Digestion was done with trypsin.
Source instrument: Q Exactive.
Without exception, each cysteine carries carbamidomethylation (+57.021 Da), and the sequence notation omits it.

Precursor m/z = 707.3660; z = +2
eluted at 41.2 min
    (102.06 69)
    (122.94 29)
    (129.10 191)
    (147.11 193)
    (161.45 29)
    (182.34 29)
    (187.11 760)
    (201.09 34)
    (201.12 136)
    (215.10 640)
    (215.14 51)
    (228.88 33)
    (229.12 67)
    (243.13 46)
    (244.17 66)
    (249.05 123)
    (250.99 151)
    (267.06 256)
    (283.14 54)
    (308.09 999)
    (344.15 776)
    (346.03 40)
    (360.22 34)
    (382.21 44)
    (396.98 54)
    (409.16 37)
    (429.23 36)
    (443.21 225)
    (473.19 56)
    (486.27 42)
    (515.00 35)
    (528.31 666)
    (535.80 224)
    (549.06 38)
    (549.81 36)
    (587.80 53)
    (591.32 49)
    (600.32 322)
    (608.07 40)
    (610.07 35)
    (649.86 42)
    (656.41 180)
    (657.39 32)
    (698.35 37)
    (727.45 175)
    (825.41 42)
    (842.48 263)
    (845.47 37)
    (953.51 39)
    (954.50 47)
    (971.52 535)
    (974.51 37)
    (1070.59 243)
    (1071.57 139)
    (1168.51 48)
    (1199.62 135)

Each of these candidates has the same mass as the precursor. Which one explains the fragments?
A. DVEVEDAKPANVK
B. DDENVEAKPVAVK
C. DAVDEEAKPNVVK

Choose A, DVEVEDAKPANVK. b and y ions that find a matching peak: 16 for A, 2 for B and 2 for C.

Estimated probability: 99%
What each peak is:
imm(E): 102.06
y1-H2O+: 129.10
y1+: 147.11
a2+: 187.11
internal VE-CO: 201.12
b2+: 215.10
internal VE: 229.12
internal PAN: 283.14
b3+: 344.15
y3+: 360.22
internal PANV: 382.21
b4+: 443.21
internal EVED: 473.19
y9++: 486.27
y5+: 528.31
y10++: 535.80
y11-H2O++: 591.32
y11++: 600.32
y12++: 649.86
y6+: 656.41
y7+: 727.45
y8+: 842.48
y9-H2O+: 953.51
y9-NH3+: 954.50
y9+: 971.52
y10+: 1070.59
y11+: 1199.62